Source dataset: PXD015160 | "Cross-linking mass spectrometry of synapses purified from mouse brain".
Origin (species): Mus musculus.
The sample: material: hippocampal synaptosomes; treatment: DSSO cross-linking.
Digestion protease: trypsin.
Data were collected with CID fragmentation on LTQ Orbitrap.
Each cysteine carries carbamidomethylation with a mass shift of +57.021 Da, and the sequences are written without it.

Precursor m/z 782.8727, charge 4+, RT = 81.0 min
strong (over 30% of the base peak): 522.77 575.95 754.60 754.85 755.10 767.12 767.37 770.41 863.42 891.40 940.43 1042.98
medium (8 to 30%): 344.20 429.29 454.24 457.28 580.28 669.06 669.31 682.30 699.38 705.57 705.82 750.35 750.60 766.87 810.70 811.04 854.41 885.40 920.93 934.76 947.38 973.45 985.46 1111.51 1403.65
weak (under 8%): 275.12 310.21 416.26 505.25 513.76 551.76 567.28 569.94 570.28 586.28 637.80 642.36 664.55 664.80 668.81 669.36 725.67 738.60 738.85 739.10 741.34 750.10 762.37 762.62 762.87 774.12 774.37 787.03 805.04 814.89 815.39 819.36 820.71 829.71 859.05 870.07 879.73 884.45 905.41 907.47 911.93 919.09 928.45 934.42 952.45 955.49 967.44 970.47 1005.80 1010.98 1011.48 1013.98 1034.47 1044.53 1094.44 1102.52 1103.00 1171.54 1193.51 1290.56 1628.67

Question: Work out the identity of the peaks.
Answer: 891.40 -> y25³⁺, 755.10 -> y28⁴⁺ M+2, 522.77 -> y9²⁺, 754.85 -> y28⁴⁺ M+1, 767.12 -> precursor-CH4SO⁴⁺ M+1, 1042.98 -> b20²⁺, 767.37 -> precursor-CH4SO⁴⁺ M+2, 754.60 -> y28⁴⁺, 575.95 -> y15³⁺, 940.43 -> y26³⁺, 770.41 -> y7, 699.38 -> y6, 1403.65 -> b14, 766.87 -> precursor-CH4SO⁴⁺, 811.04 -> b23³⁺ M+1, 973.45 -> y27³⁺, 985.46 -> b19²⁺, 580.28 -> y10²⁺, 457.28 -> b4, 344.20 -> int(PVF), 454.24 -> y8²⁺, 705.82 -> y26⁴⁺ M+1, 682.30 -> int(PPKEDD), 920.93 -> y16²⁺, 705.57 -> y26⁴⁺, 810.70 -> b23³⁺, 429.29 -> a4, 1111.51 -> b21²⁺, 787.03 -> b22³⁺, 820.71 -> y23³⁺, 642.36 -> y5, 1005.80 -> y28³⁺, 859.05 -> y24³⁺, 310.21 -> b3, 955.49 -> b10, 829.71 -> b24³⁺, 416.26 -> y3, 907.47 -> y8, 1013.98 -> y18²⁺, 567.28 -> int(PPKED), 815.39 -> y14²⁺ M+1, 637.80 -> y11²⁺, 814.89 -> y14²⁺, 741.34 -> b21³⁺, 669.36 -> b6, 911.93 -> y16-H2O²⁺, 1171.54 -> b12-H2O, 275.12 -> int(HH), 1102.52 -> b11, 1044.53 -> y9, 884.45 -> b9, 1034.47 -> b20-NH3²⁺, 970.47 -> y17²⁺, 1103.00 -> b21-NH3²⁺, 513.76 -> y9-H2O²⁺

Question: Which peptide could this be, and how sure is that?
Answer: IPVFPN[+0.9840]GSAAM[+15.9949]SVDPPKEDDHHAGPELQR - fairly high